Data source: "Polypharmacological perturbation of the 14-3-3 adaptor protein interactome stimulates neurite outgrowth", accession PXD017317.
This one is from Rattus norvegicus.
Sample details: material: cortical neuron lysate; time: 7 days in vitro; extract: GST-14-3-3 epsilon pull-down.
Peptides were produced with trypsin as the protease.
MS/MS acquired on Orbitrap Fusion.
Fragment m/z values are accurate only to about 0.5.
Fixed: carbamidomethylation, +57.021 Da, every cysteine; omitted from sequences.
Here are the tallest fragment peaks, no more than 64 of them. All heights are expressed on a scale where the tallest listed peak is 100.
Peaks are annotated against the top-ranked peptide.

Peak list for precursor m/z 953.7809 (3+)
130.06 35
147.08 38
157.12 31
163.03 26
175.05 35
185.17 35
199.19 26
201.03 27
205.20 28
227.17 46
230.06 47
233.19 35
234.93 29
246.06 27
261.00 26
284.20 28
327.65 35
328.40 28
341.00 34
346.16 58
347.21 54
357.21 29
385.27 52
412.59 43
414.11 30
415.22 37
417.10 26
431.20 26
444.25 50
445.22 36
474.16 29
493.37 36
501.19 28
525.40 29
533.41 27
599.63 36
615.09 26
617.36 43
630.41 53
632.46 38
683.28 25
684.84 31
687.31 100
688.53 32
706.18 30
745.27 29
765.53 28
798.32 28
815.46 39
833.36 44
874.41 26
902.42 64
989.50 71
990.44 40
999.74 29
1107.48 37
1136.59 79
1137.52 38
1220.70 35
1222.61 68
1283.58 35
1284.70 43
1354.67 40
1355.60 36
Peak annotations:
ion	m/z
y1 +R	175.05
y2 +A	246.06
y3 +T	347.21
y5 +GE	533.41
y6 +P	630.41
y7 +G	687.31
y8 +Q	815.46
y9 +S	902.42
y10 +S	989.50
y11 +F	1136.59
y12 +F	1283.58
y13 +A	1354.67
b2 +TM	233.19
y1-H2O	157.12
y8-NH3	798.32
b4-H2O	444.25
a2	205.20
y10 M+1	990.44
y11 M+1	1137.52
y13 M+1	1355.60
Sequence: TMTQSLVALAEDNMAFFSSQGPGETAR, probability 99%
PTMs: none; Elemental formula: C121H191N33O43S2; Theoretical neutral mass: 2858.3215 Da; Cleavages seen: 13 of 26; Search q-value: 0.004; Residues the ladder does not order: T1-M2, T3-M14, G23-E24